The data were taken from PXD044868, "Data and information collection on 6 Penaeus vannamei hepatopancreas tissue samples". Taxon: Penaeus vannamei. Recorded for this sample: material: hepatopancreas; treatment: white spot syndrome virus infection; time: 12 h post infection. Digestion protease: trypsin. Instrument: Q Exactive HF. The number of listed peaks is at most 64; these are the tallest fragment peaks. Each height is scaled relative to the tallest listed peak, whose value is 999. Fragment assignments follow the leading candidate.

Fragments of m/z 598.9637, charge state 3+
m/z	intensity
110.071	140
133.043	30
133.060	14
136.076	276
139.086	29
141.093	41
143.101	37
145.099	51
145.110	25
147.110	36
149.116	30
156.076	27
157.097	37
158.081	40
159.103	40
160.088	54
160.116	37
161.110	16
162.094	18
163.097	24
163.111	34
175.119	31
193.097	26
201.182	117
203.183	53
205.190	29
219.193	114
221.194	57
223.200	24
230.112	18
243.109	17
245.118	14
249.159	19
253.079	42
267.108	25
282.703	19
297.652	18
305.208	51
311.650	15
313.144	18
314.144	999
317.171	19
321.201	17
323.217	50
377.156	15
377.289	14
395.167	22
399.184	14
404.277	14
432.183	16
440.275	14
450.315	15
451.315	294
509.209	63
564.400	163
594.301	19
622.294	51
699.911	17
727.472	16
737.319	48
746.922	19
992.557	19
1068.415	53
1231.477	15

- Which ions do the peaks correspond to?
  imm(H) (110.071); imm(C(cam)) (133.043); imm(Y) (136.076); b2 (267.108); y2++ (282.703); b5++ (311.650); b3-H2O (377.156); b3 (395.167); y1 (451.315); b4 (509.209); y2 (564.400); a5 (594.301); b5 (622.294); b6 (737.319); b10 (1068.415); b11 (1231.477)

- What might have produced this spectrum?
  HEQNIDC(+57.02)GGGYLK(+304.21), 0.99

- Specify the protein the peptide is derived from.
  Calreticulin (C7M84_018666, A0A3R7PYG5), residues 97 to 109 (shared; other genes: 1).

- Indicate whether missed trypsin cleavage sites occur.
  None.

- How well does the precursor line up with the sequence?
  The calculated m/z equals 598.9631; accordingly, the error equals +1.1 ppm.

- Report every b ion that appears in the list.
  b2, b3, b4, b5, b6, b10 and b11.